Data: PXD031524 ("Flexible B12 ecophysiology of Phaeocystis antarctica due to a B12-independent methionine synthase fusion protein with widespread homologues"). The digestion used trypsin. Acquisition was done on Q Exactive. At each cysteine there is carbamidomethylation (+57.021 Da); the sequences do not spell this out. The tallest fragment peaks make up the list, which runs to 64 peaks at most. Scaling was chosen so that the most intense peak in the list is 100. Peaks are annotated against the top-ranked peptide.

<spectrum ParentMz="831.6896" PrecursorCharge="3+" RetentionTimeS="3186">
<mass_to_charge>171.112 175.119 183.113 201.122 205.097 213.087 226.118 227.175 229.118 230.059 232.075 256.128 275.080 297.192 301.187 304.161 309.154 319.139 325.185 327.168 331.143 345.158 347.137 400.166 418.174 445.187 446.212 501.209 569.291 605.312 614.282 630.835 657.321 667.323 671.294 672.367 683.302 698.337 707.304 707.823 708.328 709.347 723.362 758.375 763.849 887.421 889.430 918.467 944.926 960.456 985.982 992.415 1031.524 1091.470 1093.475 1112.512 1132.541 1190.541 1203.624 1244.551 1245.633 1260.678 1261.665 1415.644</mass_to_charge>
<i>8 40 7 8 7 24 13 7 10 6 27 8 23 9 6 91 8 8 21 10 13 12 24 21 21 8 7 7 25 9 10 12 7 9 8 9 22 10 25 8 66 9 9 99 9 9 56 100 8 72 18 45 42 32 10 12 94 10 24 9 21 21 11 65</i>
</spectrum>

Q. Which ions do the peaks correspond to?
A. 175.119: y_1+ +R, 304.161: y_2+ +E, 683.302: y_5+ +YTD, 992.415: y_8+ +GHD, 1091.470: y_9+ +V, 1190.541: y_10+ +V, 1415.644: y_13+ +PGA, 708.328: y_13++, 944.926: y_17++, 171.112: b_2+ +VA, 331.143: b_3+ +C, 445.187: b_4+ +N, 1244.551: y_11-NH3+, 763.849: y_14-H2O++, 226.118: int. PGA, 325.185: int. PGAV, 345.158: int. GTW

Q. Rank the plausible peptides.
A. VACNCGTWEPGAVVGHDYTDER (confidence 0.99)

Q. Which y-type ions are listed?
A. y1, y2, y5, y8, y9, y10, y13 and y17.

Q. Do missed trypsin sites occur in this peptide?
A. No missed cleavages.